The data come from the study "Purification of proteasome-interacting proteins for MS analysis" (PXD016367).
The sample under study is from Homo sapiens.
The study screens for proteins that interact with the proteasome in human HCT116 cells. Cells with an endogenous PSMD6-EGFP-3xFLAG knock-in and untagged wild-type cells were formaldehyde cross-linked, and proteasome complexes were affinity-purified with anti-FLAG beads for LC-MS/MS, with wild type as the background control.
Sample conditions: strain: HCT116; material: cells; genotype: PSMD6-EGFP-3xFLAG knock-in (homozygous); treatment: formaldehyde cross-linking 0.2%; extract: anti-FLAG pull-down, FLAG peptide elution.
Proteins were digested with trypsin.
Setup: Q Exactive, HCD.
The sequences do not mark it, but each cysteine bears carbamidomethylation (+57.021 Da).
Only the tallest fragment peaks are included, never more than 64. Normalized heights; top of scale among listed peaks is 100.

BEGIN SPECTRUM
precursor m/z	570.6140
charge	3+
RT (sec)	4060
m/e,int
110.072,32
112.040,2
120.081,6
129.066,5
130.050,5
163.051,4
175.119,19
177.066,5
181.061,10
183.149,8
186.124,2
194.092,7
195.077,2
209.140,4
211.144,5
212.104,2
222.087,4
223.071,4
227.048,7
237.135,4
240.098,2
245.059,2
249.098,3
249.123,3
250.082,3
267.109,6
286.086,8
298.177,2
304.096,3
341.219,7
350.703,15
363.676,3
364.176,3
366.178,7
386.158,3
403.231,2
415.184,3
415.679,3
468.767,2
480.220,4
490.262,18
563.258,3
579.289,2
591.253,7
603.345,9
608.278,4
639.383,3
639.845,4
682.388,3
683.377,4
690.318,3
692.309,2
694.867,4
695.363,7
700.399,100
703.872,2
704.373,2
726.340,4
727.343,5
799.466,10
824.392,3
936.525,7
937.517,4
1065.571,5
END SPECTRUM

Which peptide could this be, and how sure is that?
[+42.0106]-NM[+15.9949]QNVEHVPLSLDR
Match probability: 90%

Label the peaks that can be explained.
175.119 = y1; 403.231 = y3; 490.262 = y4; 603.345 = y5; 700.399 = y6; 350.703 = y6^2+; 799.466 = y7; 936.525 = y8; 468.767 = y8^2+; 1065.571 = y9; 639.845 = y11^2+; 703.872 = y12^2+; 304.096 = b2; 682.388 = y6-H2O; 683.377 = y6-NH3; 694.867 = y12-H2O^2+; 695.363 = y12-NH3^2+; 240.098 = b2-CH4SO; 286.086 = b2-H2O; 129.066 = a1; 183.149 = PL-CO internal; 209.140 = HV-CO internal; 211.144 = PL internal; 237.135 = HV internal; 249.098 = EH-H2O internal; 267.109 = EH internal; 298.177 = PLS internal; 366.178 = VEH internal; 480.220 = NVEH internal; 110.072 = Imm-H; 704.373 = y12^2+ 13C

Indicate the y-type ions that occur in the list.
y1, y3, y4, y5, y6, y7, y8, y9, y11 and y12.

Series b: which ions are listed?
b2.

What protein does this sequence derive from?
Proteasome subunit beta type-1 (PSMB1, P20618), residues 185 to 198.

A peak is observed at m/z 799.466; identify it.
Ion: y7. m/z: 799.466. Corresponds to the last 7 residues (VPLSLDR), charge 1+.